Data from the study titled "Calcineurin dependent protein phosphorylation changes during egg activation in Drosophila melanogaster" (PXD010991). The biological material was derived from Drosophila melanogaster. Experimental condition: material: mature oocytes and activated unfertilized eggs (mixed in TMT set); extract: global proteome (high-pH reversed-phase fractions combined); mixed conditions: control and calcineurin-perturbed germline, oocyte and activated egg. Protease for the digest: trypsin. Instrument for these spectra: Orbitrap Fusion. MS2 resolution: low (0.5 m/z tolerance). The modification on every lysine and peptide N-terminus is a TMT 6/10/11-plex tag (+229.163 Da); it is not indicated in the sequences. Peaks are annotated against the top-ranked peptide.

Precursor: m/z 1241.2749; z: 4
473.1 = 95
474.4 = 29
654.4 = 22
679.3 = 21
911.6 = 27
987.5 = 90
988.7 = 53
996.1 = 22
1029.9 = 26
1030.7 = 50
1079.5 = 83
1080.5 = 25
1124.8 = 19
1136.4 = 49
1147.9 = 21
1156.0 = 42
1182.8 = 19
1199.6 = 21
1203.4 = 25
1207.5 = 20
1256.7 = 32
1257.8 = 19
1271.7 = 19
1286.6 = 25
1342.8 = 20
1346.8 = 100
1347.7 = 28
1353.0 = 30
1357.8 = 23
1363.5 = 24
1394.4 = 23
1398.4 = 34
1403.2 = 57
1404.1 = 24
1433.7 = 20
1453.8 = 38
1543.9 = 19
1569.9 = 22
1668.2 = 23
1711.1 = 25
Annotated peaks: {"473.1": "y2", "654.4": "y3", "911.6": "y6", "987.5": "b7", "1136.4": "b19(2+)", "1203.4": "y8-18", "1207.5": "y18(2+) or y19-98(2+)", "1346.8": "y20(2+)", "1357.8": "b11", "1403.2": "y21(2+)", "1543.9": "b12"}
Candidate: IANNETDPADSWDVDDAVIT[+79.9663]PEDEEVEDAEFT[+79.9663]EGEAT[+79.9663]PK
Confidence: likely, 65%
Neutral mass: 4961.070 Da